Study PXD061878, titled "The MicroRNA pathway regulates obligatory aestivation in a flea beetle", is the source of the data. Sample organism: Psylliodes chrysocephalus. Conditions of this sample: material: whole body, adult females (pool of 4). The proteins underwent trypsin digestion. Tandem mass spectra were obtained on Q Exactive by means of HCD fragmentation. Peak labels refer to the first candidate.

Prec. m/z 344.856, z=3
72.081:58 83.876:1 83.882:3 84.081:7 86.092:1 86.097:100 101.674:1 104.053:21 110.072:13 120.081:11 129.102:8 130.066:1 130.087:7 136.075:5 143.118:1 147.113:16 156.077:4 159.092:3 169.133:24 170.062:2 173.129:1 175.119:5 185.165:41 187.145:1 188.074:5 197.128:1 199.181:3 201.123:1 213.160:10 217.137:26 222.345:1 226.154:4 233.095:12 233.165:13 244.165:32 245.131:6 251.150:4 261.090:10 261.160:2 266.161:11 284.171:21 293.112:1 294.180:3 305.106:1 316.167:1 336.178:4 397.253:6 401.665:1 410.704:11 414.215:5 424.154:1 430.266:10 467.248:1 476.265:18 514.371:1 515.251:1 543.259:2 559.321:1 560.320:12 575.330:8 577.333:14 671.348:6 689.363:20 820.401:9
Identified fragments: 147.113 = y1 +K, 284.171 = y2 +H, 397.253 = y3 +I, 560.320 = y4 +Y, 689.363 = y5 +E, 820.401 = y6 +M, 410.704 = y6(2+), 467.248 = y7(2+) +L, 213.160 = b2 +VL, 129.102 = y1-18, 130.087 = y1-17, 266.161 = y2-18, 671.348 = y5-18, 336.178 = y5-18(2+), 185.165 = a2, 217.137 = LM-28 internal, 233.095 = ME-28 internal, 245.131 = LM internal, 251.150 = IH internal, 261.090 = ME internal, 293.112 = EY internal, 414.215 = YIH internal, 424.154 = MEY internal, 543.259 = EYIH internal, 72.081 = imm V, 84.081 = imm K-17, 86.097 = imm L/I, 104.053 = imm M, 110.072 = imm H, 136.075 = imm Y
ID: VLMEYIHK
Match probability: 0.99
Not ruled out: -
Protein: Ribosomal protein L19 (PSYICH_LOCUS12467, A0A9P0GKA8); Measured neutral mass: 1031.546 Da